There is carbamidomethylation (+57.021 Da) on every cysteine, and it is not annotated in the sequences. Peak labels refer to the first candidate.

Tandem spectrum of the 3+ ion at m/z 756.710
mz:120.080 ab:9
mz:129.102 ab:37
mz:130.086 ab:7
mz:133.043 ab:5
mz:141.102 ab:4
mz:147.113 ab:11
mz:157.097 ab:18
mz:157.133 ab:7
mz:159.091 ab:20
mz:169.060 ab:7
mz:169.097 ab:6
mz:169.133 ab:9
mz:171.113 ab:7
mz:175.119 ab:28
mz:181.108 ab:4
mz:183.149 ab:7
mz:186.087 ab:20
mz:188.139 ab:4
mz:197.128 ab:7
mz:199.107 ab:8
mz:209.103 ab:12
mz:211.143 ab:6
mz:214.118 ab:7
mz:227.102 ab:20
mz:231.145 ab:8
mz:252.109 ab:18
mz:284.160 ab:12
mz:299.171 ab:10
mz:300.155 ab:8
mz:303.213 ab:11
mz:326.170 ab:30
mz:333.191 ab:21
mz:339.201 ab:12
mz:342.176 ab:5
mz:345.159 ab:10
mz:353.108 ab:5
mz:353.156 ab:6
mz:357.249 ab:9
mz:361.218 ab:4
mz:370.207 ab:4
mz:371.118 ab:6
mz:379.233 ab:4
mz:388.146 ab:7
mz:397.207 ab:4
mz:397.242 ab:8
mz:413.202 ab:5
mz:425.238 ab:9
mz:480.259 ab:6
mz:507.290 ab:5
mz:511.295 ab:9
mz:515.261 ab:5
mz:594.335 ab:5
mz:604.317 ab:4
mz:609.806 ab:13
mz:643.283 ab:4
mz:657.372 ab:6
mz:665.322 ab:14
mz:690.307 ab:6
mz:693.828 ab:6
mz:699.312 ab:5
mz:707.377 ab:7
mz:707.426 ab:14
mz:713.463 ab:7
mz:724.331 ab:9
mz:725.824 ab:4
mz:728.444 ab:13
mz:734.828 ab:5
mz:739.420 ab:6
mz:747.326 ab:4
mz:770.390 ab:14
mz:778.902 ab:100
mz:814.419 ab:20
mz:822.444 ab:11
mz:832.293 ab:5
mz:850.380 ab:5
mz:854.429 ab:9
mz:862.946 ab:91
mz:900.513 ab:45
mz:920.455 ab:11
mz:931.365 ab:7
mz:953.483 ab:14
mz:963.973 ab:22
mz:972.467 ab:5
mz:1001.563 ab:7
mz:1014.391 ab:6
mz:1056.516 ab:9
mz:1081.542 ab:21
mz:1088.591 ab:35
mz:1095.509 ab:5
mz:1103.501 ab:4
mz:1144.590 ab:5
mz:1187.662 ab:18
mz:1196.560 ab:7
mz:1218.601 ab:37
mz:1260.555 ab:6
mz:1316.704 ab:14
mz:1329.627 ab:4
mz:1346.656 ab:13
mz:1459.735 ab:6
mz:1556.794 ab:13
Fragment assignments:
778.90  y12^2+
862.95  y14^2+
1218.60  y9
129.10  a1
175.12  y1
963.97  y16^2+
1081.54  y8
186.09  int GQ
814.42  y13^2+
157.10  b1
953.48  y7
770.39  y12-NH3^2+
665.32  y10-NH3^2+
1556.79  y12
609.81  y9^2+
1346.66  y10
339.20  int PLQ
920.46  y15^2+
822.44  y6
303.21  y2
854.43  y14-NH3^2+
1056.52  y18^2+
388.15  int GQSD
183.15  int PL-CO
214.12  b2
1459.74  y11
169.10  int PA
211.14  int PL
594.34  y4
342.18  b3
507.29  int PAPLQ
1329.63  y10-NH3
379.23  int PAPL
141.10  int PA-CO
604.32  int PLQHQ
Candidate: (carb)-LGQSDPAPLQHQMDIYQKR 99%
Modified residues: carbamylation on the N-terminus
Formula: C97H154N30O31S
Calculated mass: 2267.1117 Da
Intensity explained: 50%
Protein's organism: Homo sapiens
Order taken from the database: D14-I15, Y16-Q17

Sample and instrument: Source organism: Homo sapiens. The sample: clinical group: histologically normal; time: fetal; material: testis; extract: basic reversed-phase peptide fractionation; method: basic reversed-phase fractionation, LTQ Orbitrap Elite; fraction: 03. The peptides come from proteins digested with trypsin. The data were collected using HCD fragmentation.